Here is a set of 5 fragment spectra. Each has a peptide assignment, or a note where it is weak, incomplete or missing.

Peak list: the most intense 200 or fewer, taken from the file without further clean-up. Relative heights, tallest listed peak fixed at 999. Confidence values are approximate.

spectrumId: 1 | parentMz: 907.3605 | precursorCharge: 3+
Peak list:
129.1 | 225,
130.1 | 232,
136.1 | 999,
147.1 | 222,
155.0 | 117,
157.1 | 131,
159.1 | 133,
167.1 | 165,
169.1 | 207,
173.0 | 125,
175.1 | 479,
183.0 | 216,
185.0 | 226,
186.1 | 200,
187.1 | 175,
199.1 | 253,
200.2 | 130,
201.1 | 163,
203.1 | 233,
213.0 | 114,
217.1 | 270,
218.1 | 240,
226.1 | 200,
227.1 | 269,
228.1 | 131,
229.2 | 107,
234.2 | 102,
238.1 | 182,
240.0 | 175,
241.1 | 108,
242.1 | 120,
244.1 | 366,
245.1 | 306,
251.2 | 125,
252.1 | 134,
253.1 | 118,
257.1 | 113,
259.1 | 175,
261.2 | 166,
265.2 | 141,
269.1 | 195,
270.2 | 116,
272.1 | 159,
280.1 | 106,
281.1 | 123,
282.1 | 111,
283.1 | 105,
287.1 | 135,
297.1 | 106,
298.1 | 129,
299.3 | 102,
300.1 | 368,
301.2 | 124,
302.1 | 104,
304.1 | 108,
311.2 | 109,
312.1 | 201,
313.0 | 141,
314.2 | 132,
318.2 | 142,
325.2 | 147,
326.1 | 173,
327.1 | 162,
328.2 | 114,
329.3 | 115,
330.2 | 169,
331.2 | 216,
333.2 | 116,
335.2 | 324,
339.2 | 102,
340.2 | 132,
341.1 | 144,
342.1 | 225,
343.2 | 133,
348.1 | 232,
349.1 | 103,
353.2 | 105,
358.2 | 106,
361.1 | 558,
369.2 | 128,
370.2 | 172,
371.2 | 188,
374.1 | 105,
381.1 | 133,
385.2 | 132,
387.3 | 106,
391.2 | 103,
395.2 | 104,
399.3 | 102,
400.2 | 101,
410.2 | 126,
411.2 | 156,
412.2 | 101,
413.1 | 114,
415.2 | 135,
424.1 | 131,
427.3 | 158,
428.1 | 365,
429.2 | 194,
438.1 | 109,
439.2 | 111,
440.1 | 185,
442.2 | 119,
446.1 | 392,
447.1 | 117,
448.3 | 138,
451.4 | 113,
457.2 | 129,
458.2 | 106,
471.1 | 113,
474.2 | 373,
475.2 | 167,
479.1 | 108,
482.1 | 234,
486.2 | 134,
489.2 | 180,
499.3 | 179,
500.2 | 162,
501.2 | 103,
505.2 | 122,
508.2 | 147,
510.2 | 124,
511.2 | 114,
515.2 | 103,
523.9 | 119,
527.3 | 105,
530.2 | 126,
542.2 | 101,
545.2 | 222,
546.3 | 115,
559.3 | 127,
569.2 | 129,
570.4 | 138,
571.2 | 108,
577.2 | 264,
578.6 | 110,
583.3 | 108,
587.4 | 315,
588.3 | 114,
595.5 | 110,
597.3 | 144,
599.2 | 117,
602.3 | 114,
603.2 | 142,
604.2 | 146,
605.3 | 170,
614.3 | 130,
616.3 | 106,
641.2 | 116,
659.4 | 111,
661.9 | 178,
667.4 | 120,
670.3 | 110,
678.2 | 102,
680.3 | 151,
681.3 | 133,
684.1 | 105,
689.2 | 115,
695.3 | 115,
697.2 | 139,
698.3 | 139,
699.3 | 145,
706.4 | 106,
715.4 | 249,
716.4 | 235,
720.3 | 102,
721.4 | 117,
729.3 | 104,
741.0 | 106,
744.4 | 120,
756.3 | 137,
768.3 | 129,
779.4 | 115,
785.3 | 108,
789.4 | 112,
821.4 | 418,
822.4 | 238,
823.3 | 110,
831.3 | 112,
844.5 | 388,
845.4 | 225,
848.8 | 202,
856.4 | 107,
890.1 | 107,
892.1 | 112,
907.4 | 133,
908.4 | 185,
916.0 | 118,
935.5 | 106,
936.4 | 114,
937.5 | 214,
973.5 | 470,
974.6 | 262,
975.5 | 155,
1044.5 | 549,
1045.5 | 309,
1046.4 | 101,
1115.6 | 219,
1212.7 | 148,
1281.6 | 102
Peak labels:
- 175.1: y1 +R
- 304.1: y2 +E
- 361.1: y3 +G
- 474.2: y4 +L
- 587.4: y5 +L
- 715.4: y6 +Q
- 844.5: y7 +E
- 973.5: y8 +E
- 1044.5: y9 +A
- 1115.6: y10 +A
- 1212.7: y11 +P
- 203.1: b2 +DS
- 318.2: b3 +D
- 446.1: b4 +Q
- 545.2: b5 +V
- 616.3: b6 +A
- 744.4: b7 +Q
- 185.0: b2-H2O
- 428.1: b4-H2O
- 447.1: b4 iso1
- 588.3: y5 iso1
- 845.4: y7 iso1
- 974.6: y8 iso1
- 1045.5: y9 iso1
Best match: DSDQVAQS[+79.9663]DGEES[+79.9663]PAAEEQLLGER (near certain, 99%)
Modifications: phosphorylation on S8 and phosphorylation on S13
Mass error: +2.3 ppm
Share of listed intensity explained: 20%
Bonds covered: 17 of 23
Neutral mass: 2719.060 Da

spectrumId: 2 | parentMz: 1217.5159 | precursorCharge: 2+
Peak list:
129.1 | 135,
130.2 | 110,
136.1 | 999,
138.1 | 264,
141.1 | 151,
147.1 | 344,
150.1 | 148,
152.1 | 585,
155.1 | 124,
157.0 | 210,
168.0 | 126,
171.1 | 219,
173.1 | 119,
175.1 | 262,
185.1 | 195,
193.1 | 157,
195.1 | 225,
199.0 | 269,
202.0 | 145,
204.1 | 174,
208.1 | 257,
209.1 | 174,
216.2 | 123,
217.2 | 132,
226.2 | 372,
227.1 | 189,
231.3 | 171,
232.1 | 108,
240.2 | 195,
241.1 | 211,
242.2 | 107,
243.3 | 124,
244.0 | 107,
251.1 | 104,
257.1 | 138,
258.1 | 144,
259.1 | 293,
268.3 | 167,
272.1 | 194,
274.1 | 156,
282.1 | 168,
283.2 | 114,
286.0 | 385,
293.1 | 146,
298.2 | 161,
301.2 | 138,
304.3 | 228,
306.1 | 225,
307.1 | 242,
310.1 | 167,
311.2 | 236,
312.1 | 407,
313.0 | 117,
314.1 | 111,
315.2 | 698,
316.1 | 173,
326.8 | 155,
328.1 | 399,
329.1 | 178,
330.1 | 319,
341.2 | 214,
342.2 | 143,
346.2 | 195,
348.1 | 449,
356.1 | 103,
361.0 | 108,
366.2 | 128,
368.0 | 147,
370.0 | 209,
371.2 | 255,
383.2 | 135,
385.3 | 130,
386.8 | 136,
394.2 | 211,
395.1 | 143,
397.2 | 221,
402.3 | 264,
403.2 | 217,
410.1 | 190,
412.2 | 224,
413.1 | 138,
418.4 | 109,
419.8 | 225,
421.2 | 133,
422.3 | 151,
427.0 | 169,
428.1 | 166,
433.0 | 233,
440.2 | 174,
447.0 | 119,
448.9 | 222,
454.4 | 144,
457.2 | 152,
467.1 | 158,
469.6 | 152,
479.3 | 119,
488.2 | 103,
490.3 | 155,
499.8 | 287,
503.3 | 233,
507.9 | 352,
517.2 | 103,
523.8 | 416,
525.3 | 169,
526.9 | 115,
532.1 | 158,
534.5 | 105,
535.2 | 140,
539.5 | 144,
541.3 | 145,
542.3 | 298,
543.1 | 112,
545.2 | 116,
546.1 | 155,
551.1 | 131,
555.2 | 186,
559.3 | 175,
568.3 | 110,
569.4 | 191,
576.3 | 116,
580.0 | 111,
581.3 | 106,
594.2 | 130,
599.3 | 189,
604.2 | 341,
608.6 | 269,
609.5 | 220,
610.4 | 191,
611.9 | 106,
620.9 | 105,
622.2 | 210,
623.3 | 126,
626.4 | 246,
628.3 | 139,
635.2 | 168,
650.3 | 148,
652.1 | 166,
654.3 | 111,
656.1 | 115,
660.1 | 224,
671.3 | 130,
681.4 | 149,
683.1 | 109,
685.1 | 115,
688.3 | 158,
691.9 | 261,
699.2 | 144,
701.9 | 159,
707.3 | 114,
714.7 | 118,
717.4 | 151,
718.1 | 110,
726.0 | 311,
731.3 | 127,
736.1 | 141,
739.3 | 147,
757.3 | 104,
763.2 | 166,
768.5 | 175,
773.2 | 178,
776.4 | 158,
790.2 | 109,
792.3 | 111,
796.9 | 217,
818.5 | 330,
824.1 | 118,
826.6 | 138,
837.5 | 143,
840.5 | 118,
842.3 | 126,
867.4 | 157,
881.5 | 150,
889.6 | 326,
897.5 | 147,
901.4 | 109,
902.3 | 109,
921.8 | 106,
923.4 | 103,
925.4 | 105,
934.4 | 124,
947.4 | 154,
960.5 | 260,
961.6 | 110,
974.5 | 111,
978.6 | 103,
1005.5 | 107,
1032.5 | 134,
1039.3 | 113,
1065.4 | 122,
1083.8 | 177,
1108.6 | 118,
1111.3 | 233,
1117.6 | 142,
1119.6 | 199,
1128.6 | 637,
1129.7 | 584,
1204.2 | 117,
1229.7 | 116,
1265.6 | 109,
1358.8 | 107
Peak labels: none made
Best match: no reliable match
Neutral mass: 2433.017 Da

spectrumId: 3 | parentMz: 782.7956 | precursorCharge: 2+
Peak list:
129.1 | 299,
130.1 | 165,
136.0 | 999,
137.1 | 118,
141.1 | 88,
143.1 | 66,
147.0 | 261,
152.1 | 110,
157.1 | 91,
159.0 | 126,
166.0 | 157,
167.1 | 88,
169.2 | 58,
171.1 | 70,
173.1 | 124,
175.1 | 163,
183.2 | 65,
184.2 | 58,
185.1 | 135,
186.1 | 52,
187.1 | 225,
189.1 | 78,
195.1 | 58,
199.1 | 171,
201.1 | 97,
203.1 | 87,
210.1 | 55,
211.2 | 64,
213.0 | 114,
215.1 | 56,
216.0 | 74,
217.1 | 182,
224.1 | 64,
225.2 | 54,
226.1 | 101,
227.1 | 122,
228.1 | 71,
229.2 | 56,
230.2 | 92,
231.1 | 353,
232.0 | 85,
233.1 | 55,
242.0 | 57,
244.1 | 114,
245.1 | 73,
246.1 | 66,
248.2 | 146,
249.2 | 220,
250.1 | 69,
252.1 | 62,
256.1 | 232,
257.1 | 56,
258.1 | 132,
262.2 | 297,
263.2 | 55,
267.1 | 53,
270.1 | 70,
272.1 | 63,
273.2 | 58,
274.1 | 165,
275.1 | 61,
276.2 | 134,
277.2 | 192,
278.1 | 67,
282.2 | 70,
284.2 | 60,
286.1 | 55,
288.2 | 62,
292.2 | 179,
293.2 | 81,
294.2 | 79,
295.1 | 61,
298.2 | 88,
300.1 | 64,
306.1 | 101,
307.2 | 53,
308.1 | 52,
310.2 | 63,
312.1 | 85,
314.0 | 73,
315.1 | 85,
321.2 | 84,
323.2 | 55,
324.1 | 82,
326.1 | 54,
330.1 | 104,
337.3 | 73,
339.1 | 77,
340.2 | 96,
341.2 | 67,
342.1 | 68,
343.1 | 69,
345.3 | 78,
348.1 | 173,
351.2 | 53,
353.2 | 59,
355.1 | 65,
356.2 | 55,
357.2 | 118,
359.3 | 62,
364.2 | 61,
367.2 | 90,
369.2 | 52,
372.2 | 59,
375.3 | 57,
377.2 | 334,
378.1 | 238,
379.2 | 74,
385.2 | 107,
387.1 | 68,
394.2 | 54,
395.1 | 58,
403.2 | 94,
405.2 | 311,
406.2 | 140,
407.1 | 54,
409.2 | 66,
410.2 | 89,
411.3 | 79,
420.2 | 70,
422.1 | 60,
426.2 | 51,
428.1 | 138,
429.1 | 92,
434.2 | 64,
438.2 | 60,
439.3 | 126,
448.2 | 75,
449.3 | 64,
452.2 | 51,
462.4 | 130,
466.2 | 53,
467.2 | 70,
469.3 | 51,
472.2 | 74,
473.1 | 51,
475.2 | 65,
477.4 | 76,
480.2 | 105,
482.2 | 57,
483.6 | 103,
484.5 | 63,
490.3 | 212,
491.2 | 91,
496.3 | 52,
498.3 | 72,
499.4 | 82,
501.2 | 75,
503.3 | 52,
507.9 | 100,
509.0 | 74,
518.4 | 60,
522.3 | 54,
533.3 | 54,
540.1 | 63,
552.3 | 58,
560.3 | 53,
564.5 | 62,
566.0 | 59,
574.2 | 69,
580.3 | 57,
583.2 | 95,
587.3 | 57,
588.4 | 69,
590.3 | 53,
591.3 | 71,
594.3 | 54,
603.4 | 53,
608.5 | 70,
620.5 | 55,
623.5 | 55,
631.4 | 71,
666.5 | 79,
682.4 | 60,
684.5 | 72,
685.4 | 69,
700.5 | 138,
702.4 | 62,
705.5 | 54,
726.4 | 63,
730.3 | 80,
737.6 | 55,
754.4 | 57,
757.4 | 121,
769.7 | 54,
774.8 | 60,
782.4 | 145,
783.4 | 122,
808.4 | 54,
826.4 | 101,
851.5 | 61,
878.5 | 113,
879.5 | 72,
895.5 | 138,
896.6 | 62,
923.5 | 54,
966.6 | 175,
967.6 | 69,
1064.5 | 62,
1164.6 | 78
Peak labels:
- 147.0: y1 +K
- 262.2: y2 +D
- 377.2: y3 +D
- 490.3: y4 +L
- 603.4: y5 +L
- 700.5: y6 +P
- 757.4: y7 +G
- 187.1: b2 +AD
- 274.1: b3 +S
- 403.2: b4 +E
- 129.1: y1-H2O
- 244.1: y2-H2O
- 682.4: y6-H2O
- 826.4: y8-H3PO4
- 1064.5: y10-H3PO4
- 169.2: b2-H2O
- 256.1: b3-H2O
- 385.2: b4-H2O
- 159.0: a2
- 491.2: y4 iso1
Best match: ADSEAS[+79.9663]S[+79.9663]GPLLDDK (very likely, 90%)
Modifications: phosphorylation on S6 and phosphorylation on S7
Mass error: +1.5 ppm
Share of listed intensity explained: 16%
Bonds covered: 10 of 13
Neutral mass: 1563.577 Da

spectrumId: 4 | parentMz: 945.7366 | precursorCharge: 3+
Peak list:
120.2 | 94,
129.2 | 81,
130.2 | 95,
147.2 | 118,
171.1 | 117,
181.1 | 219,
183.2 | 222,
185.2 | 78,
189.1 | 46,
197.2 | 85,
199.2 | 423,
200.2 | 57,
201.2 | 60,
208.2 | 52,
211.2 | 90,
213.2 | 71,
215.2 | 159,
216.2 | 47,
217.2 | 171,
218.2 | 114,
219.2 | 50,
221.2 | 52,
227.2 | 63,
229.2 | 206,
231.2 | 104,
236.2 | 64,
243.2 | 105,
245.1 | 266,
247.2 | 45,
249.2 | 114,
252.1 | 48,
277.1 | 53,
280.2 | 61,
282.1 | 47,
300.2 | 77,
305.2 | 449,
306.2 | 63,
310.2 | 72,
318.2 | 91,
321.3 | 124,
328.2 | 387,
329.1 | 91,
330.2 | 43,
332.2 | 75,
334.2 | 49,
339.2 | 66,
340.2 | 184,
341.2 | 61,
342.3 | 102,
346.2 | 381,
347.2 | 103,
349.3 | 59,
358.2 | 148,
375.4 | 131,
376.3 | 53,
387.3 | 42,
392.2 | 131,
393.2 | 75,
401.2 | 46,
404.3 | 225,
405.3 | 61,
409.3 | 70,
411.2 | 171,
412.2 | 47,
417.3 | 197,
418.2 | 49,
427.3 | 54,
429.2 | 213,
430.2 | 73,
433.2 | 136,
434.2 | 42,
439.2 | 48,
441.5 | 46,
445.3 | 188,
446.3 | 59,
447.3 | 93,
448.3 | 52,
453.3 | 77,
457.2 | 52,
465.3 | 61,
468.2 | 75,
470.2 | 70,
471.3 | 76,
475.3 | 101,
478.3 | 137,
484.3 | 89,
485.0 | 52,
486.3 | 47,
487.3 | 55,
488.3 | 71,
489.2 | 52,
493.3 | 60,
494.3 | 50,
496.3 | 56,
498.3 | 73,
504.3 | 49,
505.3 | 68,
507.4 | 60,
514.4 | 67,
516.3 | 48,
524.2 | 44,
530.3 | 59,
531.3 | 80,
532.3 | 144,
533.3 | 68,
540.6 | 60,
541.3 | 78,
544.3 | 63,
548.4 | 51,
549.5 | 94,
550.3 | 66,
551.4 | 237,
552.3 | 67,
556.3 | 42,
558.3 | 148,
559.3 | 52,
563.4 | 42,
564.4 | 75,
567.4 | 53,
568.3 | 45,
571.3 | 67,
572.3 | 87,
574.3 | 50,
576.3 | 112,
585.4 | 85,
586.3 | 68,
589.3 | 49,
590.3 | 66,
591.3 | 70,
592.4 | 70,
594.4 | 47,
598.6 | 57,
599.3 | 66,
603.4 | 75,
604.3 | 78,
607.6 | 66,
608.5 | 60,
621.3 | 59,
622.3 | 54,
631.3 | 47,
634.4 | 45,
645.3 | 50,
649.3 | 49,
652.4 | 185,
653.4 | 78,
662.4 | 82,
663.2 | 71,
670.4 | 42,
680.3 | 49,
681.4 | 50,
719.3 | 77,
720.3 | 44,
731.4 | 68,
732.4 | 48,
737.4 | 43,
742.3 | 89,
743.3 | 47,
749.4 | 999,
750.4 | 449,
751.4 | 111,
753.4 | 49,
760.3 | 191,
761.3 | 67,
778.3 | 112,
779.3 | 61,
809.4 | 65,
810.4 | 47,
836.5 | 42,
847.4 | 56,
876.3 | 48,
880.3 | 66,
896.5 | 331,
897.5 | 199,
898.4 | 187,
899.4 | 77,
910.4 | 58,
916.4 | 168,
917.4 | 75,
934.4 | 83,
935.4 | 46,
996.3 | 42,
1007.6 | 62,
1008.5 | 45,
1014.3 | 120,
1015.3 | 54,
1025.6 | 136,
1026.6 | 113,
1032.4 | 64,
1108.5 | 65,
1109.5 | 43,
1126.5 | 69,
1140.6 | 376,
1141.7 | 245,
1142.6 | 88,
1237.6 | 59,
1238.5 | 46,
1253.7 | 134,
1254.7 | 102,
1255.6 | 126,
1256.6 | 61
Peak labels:
- 147.2: y1 +K
- 218.2: y2 +A
- 305.2: y3 +S
- 404.3: y4 +V
- 551.4: y5 +F
- 652.4: y6 +T
- 749.4: y7 +P
- 375.4: y7++
- 896.5: y8 +F
- 1025.6: y9 +E
- 1140.6: y10 +D
- 1253.7: y11 +I
- 217.2: b2 +ES
- 346.2: b3 +E
- 447.3: b4 +T
- 594.4: b5 +F
- 681.4: b6 +S
- 129.2: y1-H2O
- 130.2: y1-NH3
- 199.2: b2-H2O
- 328.2: b3-H2O
- 429.2: b4-H2O
- 576.3: b5-H2O
- 778.3: b7-H2O
- 1032.4: b9-H3PO4
- 189.1: a2
- 318.2: a3
- 120.2: F immonium
- 405.3: y4 iso1
- 430.2: b4-H2O iso1
- 552.3: y5 iso1
- 653.4: y6 iso1
- 750.4: y7 iso1
- 779.3: b7-H2O iso1
- 897.5: y8 iso1
- 1141.7: y10 iso1
- 1254.7: y11 iso1
Best match: ESETFSDS[+79.9663]S[+79.9663]PIEIIDEFPTFVSAK (toss-up, 55%); ESETFS[+79.9663]DSS[+79.9663]PIEIIDEFPTFVSAK (toss-up, 40%)
The site of the modification is ambiguous.
Neutral mass: 2834.188 Da

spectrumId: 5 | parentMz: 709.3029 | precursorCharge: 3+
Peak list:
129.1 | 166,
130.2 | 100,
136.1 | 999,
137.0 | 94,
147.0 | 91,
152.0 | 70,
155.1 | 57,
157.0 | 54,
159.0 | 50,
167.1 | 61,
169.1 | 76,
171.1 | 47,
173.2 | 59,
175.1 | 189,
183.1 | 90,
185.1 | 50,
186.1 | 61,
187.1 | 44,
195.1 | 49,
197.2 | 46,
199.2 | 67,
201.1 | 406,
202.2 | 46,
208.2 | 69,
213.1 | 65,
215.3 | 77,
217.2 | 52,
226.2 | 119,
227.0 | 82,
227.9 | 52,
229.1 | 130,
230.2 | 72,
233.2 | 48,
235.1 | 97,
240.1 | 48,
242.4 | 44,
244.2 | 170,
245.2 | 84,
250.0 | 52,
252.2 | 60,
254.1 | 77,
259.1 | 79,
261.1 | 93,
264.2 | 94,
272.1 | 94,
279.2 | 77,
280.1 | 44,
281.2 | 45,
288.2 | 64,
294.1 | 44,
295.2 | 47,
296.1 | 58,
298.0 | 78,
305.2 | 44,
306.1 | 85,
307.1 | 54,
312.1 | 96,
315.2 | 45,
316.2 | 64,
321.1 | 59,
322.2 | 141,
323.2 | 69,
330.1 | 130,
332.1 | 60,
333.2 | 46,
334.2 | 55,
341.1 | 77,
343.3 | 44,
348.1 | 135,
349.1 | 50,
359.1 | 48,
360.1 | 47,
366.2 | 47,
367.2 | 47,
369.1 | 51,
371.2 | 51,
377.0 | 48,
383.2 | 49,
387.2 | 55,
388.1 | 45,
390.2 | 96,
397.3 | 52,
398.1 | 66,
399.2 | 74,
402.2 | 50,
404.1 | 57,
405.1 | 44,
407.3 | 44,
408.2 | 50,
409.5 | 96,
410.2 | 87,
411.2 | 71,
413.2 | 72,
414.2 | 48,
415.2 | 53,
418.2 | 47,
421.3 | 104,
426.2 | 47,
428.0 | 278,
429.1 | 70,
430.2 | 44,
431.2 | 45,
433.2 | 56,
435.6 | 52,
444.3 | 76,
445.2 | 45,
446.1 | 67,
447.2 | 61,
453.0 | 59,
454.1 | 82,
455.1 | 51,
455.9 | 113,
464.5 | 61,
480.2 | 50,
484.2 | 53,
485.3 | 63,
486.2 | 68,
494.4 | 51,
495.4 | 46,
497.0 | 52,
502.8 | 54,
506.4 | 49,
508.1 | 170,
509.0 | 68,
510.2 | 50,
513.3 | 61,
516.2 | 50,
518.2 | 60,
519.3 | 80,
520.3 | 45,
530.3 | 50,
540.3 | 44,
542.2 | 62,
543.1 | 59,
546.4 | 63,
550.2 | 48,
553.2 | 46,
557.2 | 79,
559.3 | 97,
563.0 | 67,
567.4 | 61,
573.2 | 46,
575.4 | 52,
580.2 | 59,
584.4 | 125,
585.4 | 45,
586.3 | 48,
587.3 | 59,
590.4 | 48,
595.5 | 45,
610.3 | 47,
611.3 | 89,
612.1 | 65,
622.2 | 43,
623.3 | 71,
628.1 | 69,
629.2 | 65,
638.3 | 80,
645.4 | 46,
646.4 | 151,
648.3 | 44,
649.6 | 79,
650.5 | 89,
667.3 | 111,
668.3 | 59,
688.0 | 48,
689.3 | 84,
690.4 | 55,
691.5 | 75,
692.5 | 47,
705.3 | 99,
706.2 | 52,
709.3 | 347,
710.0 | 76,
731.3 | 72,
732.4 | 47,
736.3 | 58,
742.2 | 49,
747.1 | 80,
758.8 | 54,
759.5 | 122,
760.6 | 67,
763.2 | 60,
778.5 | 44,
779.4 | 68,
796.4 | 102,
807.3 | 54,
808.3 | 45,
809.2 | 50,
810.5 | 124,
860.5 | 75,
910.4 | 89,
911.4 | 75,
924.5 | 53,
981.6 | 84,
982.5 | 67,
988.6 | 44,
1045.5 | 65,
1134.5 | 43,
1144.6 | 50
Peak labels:
- 175.1: y1 +R
- 322.2: y2 +F
- 421.3: y3 +V
- 584.4: y4 +Y
- 731.3: y5 +M[+15.9949]
- 860.5: y6 +E
- 1045.5: y8 +GQ
- 229.1: b2 +DL
- 316.2: b3 +S
- 667.3: b6 +SS[+79.9663]P
- 689.3: b13-H2O++
- 201.1: a2
- 136.1: Y immonium
- 585.4: y4 iso1
- 668.3: b6 iso1
Best match: DLSSS[+79.9663]PPGPYGQEM[+15.9949]YVFR (likely, 70%); DLSS[+79.9663]SPPGPYGQEM[+15.9949]YVFR (long shot, 15%); DLSSSPPGPY[+79.9663]GQEM[+15.9949]YVFR (long shot, 5%)
The site of the modification is ambiguous.
Neutral mass: 2124.887 Da

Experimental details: Sampled organism(s): Mus musculus. Spectra were acquired on Orbitrap Fusion Lumos. Low-resolution MS/MS; allow 0.5 m/z on fragment masses.